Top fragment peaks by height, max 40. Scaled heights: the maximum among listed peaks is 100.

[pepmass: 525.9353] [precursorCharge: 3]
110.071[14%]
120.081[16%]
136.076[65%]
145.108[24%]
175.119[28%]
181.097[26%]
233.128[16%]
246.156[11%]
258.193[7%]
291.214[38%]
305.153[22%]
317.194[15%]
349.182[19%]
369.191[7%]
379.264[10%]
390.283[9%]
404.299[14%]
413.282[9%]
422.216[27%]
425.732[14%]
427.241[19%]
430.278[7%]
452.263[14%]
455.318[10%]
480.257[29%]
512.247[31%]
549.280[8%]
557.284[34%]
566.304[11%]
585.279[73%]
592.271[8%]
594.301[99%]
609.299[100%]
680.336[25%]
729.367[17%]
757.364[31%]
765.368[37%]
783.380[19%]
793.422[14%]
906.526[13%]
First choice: [iTRAQ4plex]-YNYPTLAPYSSR
ID confidence: firm
Molecular formula: C70[13C]3H106N17[15N]O21 | Calculated mass: 1574.7851 Da | Error: -0.6 ppm | Matched intensity: 53% | Backbone bonds with an ion: 8 of 11 | Protein: Tektin-3 (Tekt3, Q6X6Z7) | Position in protein: 60-71 | Order not fixed by the main ion series: Y1-N2, P4-T5
Assigned peaks: 175.119 [y1]; 349.182 [y3]; 512.247 [y4]; 609.299 [y5]; 305.153 [y5++]; 680.336 [y6]; 793.422 [y7]; 422.216 [b2]; 585.279 [b3]; 783.380 [b5]; 592.271 [y5-NH3]; 765.368 [b5-H2O]; 557.284 [a3]; 136.076 [Imm-Y]; 145.108 [cleaved tag]

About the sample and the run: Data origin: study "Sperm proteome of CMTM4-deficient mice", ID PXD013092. Source organism: Mus musculus. Conditions of this sample: material: sperm; itraq mix: Cmtm4 knockout and wild type. Digestion: trypsin. Instrument used: Q Exactive.